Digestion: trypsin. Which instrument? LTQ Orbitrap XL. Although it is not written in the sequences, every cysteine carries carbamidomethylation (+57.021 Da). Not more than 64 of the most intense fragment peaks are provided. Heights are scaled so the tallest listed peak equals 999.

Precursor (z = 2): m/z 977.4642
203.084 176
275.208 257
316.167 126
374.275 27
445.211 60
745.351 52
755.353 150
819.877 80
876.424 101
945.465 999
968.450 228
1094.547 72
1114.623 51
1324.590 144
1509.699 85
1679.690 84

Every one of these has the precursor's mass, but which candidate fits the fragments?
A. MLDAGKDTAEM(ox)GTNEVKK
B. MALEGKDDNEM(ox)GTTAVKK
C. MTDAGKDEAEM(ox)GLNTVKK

The answer is B, MALEGKDDNEM(ox)GTTAVKK.

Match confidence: highly likely
Peak labels:
* 275.208 = y2 +KK
* 374.275 = y3 +V
* 1094.547 = y10
* 1324.590 = y12 +DD
* 1509.699 = y14 +GK
* 755.353 = y14^2
* 819.877 = y15^2 +E
* 876.424 = y16^2 +L
* 203.084 = b2 +MA
* 316.167 = b3 +L
* 445.211 = b4 +E
* 745.351 = b7 +GKD
* 945.465 = precursor-CH4SO^2
* 968.450 = precursor-H2O^2